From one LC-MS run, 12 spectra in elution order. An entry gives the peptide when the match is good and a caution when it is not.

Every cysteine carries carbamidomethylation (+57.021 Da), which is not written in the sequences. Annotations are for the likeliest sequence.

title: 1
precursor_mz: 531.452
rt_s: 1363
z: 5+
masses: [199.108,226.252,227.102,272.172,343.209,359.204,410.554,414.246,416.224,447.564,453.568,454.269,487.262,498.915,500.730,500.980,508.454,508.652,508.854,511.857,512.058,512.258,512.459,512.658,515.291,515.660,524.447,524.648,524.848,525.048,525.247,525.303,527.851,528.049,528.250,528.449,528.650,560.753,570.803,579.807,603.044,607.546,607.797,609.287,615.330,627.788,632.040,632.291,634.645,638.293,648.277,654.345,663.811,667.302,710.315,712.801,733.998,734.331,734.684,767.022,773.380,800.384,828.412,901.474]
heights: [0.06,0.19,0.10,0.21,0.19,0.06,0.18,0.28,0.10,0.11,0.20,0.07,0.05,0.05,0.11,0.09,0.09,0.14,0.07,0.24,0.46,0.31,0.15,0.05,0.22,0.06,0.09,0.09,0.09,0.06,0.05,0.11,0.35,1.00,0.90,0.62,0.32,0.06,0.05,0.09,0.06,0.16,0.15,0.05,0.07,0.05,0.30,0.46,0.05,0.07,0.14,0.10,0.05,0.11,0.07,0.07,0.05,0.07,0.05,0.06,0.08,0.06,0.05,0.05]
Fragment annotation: none made
Candidates, best first: no peptide assigned

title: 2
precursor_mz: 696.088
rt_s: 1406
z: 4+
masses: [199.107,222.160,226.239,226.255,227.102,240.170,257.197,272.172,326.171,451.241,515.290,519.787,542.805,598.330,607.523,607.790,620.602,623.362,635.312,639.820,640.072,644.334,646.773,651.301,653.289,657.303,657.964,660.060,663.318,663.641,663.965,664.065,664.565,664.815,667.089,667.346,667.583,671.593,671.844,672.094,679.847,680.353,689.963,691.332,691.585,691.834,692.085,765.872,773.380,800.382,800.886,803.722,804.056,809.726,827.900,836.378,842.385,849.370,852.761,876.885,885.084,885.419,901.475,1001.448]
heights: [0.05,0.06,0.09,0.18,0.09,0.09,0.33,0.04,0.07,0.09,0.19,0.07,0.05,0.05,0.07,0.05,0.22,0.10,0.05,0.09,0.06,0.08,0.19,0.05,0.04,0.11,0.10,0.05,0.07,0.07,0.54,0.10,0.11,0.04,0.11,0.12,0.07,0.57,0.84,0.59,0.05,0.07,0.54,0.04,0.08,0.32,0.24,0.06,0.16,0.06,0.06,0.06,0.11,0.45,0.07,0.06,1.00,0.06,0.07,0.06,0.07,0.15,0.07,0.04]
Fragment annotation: none made
Candidates, best first: none found

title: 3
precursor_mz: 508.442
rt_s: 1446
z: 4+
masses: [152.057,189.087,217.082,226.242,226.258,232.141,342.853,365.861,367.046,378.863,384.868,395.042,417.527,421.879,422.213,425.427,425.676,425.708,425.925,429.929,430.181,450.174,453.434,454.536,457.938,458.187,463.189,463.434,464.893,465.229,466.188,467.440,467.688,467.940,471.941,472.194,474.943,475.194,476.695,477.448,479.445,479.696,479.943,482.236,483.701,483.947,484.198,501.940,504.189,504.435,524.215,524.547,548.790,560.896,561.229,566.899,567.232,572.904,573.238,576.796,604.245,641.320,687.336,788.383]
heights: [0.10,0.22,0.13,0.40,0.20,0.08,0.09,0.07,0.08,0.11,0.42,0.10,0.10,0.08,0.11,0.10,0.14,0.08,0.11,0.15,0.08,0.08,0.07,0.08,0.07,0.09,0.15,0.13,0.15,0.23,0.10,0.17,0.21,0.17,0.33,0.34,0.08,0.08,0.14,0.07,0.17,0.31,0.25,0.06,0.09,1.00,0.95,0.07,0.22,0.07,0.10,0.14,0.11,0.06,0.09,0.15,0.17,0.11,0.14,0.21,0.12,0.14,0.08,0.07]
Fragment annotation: none made
Candidates, best first: unknown

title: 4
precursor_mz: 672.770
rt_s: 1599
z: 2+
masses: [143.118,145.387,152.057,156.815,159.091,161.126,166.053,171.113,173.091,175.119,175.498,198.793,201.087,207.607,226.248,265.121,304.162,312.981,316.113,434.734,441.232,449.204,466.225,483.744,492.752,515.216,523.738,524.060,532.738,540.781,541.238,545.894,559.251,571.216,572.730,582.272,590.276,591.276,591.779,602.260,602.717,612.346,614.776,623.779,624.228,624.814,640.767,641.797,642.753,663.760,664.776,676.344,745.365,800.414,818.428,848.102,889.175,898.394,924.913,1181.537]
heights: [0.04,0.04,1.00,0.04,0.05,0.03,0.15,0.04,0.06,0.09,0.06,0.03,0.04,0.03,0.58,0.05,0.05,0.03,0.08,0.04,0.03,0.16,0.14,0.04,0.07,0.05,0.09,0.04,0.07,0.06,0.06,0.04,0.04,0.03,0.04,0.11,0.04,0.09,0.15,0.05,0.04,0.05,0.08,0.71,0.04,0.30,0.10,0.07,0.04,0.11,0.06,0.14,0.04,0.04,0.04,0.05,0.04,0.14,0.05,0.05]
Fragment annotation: immonium W = 159.091, a2 = 173.091, y1 = 175.119, b2 = 201.087, y2 = 304.162, b3 = 316.113, y7-H3PO4++ = 466.225, y7++ = 515.216, y8-H3PO4++ = 523.738, b5-H3PO4 = 571.216, y8++ = 572.730, y5-CH4SO = 612.346, prec-H3PO4++ = 623.779, prec-CH4SO++ = 640.767, prec-H2O++ = 663.760, y5 = 676.344, y6-H3PO4 = 745.365
Candidates, best first:
* AEDWS[+79.9663]PM[+15.9949]KER (confidence 0.85)
Mods: phosphorylation on S5 and oxidation on M7
Formula: C53H82N15O22PS
Backbone bonds with an ion: 5 of 9

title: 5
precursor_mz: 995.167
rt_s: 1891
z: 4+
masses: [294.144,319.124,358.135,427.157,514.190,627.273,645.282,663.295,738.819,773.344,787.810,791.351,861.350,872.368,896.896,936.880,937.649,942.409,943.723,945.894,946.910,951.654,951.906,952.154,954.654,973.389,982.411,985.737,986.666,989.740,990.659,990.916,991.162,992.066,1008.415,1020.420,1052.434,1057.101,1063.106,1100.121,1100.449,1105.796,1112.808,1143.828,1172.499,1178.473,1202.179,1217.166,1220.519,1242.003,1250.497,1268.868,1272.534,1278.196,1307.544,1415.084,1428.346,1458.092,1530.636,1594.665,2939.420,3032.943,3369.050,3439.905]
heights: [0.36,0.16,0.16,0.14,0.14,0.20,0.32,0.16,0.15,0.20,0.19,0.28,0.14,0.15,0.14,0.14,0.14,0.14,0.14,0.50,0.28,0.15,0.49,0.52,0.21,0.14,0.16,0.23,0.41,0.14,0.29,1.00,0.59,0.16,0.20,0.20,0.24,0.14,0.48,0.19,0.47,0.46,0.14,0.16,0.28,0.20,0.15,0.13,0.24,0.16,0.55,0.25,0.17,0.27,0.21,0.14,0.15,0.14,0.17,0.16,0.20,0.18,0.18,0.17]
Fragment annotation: none made
Candidates, best first: no reliable match

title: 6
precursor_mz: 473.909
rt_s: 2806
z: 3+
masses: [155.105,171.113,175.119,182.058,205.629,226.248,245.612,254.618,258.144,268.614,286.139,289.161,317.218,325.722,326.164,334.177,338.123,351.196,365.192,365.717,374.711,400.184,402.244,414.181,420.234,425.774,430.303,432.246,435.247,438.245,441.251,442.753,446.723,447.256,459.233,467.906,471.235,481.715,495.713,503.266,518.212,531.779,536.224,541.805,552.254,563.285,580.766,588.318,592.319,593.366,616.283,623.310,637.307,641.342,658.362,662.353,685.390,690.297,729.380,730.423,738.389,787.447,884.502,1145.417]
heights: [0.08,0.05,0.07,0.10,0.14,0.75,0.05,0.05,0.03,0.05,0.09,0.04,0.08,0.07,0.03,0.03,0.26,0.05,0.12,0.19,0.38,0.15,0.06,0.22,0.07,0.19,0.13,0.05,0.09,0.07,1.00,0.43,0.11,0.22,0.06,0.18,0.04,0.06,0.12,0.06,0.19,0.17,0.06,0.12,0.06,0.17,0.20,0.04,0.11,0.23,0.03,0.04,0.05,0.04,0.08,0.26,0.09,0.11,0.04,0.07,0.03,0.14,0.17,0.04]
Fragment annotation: y1 = 175.119, y2 = 289.161, y3 = 402.244, prec-H2O+++ = 467.906, b4 = 471.235, b5-H2O = 616.283, b11++ = 623.310, y6-NH3 = 641.342, y6 = 658.362
Candidates, best first:
* FHVSYQGQALNR (confidence 0.50)

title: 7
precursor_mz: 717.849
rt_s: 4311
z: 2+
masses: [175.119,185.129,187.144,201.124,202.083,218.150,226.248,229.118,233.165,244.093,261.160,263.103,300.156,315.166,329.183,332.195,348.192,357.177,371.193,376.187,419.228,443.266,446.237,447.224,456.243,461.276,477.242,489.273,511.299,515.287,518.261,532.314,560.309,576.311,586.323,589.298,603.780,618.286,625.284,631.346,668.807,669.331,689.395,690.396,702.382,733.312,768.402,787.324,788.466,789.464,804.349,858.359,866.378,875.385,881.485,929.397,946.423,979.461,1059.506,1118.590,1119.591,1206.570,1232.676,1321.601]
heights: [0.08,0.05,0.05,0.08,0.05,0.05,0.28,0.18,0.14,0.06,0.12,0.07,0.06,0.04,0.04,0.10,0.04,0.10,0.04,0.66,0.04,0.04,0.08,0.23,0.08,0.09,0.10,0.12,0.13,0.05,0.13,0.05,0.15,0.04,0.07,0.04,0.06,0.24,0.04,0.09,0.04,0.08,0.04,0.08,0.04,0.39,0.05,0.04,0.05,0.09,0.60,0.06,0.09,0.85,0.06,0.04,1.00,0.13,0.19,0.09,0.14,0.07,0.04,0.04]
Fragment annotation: y1 = 175.119, b3 = 244.093, a4 = 329.183, b4 = 357.177, b5 = 456.243, y5 = 511.299, y8-H3PO4 = 768.402, y8 = 866.378, y9-H3PO4 = 881.485, y9 = 979.461
Candidates, best first:
* GADLVLSTS[+79.9663]PPAAR (confidence 0.35)
* GADLVLS[+79.9663]TSPPAAR (confidence 0.30)
* GADLVLST[+79.9663]SPPAAR (confidence 0.05)
Probable co-eluting peptide: NSIDDVVLVGGSTR, charge 2, m/z 716.38; its peaks: b2 = 202.083, b3 = 315.166, y5 = 477.242, y6 = 576.311, y7 = 689.395, y8 = 788.466

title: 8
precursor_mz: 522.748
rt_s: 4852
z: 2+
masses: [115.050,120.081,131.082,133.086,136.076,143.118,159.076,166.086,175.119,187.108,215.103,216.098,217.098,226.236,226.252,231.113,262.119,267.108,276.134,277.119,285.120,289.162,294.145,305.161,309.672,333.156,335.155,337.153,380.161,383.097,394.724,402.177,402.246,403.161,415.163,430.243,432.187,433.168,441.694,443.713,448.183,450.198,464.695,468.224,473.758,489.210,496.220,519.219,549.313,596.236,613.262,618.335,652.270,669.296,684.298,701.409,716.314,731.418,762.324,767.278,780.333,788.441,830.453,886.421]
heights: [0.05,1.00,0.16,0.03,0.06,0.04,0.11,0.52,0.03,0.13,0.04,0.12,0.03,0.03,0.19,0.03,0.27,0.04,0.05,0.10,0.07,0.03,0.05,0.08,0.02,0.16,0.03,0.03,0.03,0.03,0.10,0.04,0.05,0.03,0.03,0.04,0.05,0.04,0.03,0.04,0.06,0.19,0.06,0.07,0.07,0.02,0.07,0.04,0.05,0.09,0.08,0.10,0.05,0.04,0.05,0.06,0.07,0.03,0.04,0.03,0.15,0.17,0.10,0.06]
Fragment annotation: immonium F = 120.081, y1 = 175.119, b2 = 216.098, y5-H3PO4++ = 309.672, y3 = 402.246, prec-H3PO4++ = 473.758, y4 = 549.313, y5-H3PO4 = 618.335, y5 = 716.314, y6-H3PO4 = 731.418
Candidates, best first:
* TNLS[+79.9663]FNLR (confidence 0.80)

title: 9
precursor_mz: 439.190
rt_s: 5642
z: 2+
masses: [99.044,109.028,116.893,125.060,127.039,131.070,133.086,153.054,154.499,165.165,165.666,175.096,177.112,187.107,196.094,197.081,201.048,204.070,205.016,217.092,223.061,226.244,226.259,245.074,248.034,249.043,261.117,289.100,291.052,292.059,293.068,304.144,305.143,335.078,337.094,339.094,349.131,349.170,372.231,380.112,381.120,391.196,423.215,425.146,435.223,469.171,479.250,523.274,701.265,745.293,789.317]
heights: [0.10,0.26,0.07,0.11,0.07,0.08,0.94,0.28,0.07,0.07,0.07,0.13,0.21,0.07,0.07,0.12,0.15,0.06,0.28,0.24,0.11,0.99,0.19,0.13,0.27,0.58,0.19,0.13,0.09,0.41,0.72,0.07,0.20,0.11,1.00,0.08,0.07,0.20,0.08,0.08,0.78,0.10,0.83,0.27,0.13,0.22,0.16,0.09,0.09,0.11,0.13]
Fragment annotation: none made
Candidates, best first: unidentified

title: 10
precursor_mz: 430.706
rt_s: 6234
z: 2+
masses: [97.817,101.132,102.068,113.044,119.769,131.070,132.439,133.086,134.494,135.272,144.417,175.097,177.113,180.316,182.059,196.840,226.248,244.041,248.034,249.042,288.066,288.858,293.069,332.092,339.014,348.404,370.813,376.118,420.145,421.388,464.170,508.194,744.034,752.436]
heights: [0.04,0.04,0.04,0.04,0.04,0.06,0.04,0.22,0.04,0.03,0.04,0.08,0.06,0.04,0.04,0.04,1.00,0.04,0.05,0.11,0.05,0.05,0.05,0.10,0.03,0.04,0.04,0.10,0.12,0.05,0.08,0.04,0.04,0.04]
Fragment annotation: none made
Candidates, best first: unassigned

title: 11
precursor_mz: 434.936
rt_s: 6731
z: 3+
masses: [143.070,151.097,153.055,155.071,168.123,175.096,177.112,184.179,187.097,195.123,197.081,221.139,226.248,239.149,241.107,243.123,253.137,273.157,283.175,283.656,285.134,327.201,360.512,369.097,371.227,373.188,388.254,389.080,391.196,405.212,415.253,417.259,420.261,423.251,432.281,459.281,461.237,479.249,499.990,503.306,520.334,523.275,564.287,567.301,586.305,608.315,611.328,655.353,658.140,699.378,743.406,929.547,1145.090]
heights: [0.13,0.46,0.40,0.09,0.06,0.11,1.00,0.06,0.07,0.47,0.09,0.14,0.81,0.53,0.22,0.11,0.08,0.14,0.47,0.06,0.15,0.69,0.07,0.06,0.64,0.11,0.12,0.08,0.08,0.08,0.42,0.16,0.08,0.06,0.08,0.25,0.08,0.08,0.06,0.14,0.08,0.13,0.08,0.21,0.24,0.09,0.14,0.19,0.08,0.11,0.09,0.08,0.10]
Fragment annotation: none made
Candidates, best first: not identified

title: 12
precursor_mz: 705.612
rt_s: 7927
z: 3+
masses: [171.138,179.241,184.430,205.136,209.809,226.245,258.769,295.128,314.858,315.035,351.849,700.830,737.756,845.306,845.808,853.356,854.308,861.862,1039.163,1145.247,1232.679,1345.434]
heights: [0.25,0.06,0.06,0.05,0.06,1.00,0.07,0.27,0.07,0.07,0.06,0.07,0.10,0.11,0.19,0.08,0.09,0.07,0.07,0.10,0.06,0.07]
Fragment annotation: none made
Candidates, best first: unidentified

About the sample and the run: Organism: Arabidopsis thaliana. Sample conditions: strain: Col-0; genotype: wild type; material: root; treatment: abscisic acid (ABA); dose: 50 µM; time: 0 min; extract: phosphopeptide enrichment (HAMMOC). Enzyme used for proteolysis: trypsin. Note that the data were acquired on Q Exactive with HCD fragmentation.